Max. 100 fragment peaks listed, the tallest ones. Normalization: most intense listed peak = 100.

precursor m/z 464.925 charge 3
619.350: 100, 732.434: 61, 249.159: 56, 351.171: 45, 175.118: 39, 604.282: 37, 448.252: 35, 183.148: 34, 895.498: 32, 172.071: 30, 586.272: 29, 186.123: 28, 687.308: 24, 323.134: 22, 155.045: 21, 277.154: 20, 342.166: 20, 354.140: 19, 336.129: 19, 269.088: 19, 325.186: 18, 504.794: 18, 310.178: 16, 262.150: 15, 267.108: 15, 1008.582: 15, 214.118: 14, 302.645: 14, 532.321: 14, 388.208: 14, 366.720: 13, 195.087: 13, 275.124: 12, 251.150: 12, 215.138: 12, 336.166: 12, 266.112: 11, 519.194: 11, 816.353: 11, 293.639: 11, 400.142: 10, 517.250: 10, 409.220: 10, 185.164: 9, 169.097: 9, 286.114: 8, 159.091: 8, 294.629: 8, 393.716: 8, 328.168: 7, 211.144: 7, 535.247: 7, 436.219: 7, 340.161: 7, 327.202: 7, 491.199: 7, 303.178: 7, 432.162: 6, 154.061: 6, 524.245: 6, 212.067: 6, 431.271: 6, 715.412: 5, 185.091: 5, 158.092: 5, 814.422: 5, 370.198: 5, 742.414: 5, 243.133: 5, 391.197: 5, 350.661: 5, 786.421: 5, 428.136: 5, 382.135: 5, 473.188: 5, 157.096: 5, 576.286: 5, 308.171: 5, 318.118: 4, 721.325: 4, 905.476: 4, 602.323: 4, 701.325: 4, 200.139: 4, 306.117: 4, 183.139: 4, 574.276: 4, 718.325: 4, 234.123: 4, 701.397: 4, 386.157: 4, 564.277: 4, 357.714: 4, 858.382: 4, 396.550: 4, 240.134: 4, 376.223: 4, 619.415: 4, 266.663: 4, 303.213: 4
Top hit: GNNVLYISTQKR
Estimated confidence: 0.99
Modified residues: none; Monoisotopic mass: 1391.7521 Da; Share of listed intensity explained: 36%; Cleavages seen: 10 of 11; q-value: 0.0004; Residues whose order the peaks leave open: G1-N2
Marked peaks: {"154.061": "b2-H2O", "155.045": "b2-NH3", "158.092": "y1-NH3", "172.071": "b2", "175.118": "y1", "266.663": "y4++", "269.088": "b3-NH3", "286.114": "b3", "303.213": "y2", "310.178": "y5++", "327.202": "NVL internal", "357.714": "y6-H2O++", "366.720": "y6++", "376.223": "VLY internal", "431.271": "y3", "448.252": "y7++", "504.794": "y8++", "532.321": "y4", "602.323": "y5-NH3", "619.350": "y5", "715.412": "y6-NH3", "732.434": "y6", "895.498": "y7", "1008.582": "y8"}

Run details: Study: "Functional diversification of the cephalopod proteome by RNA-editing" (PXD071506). Species listed for the study: Homo sapiens and Doryteuthis pealeii. Multi-protease digestion for abundance proteomics, phosphopeptide enrichment, and solvent-shift protein stability assays; LC-MS/MS on an Orbitrap Exploris 480. The proteins had been digested by trypsin. Spectra were acquired by HCD fragmentation; the instrument was Orbitrap Exploris 480.